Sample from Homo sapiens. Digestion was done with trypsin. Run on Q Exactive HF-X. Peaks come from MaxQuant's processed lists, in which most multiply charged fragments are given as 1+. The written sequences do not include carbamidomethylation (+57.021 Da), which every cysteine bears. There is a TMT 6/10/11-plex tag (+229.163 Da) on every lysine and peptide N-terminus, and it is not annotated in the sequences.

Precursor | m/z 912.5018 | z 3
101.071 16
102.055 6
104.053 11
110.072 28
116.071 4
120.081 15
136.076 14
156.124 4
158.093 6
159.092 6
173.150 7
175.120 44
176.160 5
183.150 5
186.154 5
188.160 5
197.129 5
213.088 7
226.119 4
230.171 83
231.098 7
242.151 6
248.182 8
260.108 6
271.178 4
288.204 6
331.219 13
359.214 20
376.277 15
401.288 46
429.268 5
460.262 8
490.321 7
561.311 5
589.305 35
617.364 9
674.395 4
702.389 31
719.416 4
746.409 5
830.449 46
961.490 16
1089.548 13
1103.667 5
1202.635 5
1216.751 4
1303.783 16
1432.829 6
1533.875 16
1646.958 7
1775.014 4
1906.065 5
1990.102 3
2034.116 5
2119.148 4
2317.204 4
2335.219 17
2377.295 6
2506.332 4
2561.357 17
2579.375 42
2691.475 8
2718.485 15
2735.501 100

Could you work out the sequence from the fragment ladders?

With a charge of 3+, the precursor at m/z 912.5018 amounts to 2734.484 Da as a neutral molecule.

y ladder, read from the C-terminal end, beginning with water plus a proton (19.018):
y1 175.120: +156.102 = R
y2 288.204: +113.084 = L/I
y3 401.288: +113.084 = L/I
y5 617.364: +216.076 = a gap, perhaps D + T, or E + S
y6 746.409: +129.045 = E
y7 1103.667: +357.258 = K(+229.16)
y8 1216.751: +113.084 = L/I
y9 1303.783: +87.032 = S
y10 1432.829: +129.046 = E
y11 1533.875: +101.046 = T
y12 1646.958: +113.083 = L/I
y13 1775.014: +128.056 = Q
y14 1906.065: +131.051 = M
y15 2034.116: +128.051 = Q
y 2377.295: +343.179 = a gap, not read here
From the final y ion to the whole peptide (MH+): 358.20 = E with the terminal +229.16

Here is the b series, read from the N-terminus and starting from a proton (1.007):
b1 359.214: +358.207 = E with the terminal +229.16
b2 460.262: +101.048 = T
b3 589.305: +129.043 = E
b4 702.389: +113.084 = L/I
b5 830.449: +128.060 = Q
b6 961.490: +131.041 = M
b7 1089.548: +128.058 = Q
b8 1202.635: +113.087 = L/I
b 1990.102: +787.467 = a gap, not read here
b 2119.148: +129.046 = E
b 2335.219: +216.071 = a gap, perhaps D + T, or E + S
The gap from the last b ion to the whole peptide (MH+, less water) is 382.26, which corresponds to a gap, not read here

That gives ETELQMQLTESLKE[216.071 Da]LLR; these steps do not settle the rest. L stands for leucine or isoleucine, which have the same mass.

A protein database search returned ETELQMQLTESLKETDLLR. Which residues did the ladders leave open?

216.071 Da is TD, whose residues add up to 216.075.
Total: 2734.483 Da calculated, 2734.484 Da from the precursor.

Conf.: 0.99
What each peak is:
101.071 → immonium Q
102.055 → immonium E
104.053 → immonium M
158.093 → y1-NH3
175.120 → y1
213.088 → internal TE-H2O
230.171 → intact tag
231.098 → internal TE
242.151 → internal LQ
260.108 → internal QM
271.178 → y2-NH3
288.204 → y2
331.219 → a1
359.214 → b1
401.288 → y3
460.262 → b2
561.311 → a3
589.305 → b3
617.364 → y5
674.395 → a4
702.389 → b4
746.409 → y6
830.449 → b5
961.490 → b6
1089.548 → b7
1103.667 → y7
1202.635 → b8
1216.751 → y8
1303.783 → y9
1432.829 → y10
1533.875 → y11
1646.958 → y12
1775.014 → y13
1906.065 → y14
1990.102 → b13
2034.116 → y15
2119.148 → b14
2317.204 → b16-H2O
2335.219 → b16
2377.295 → y18
2735.501 → precursor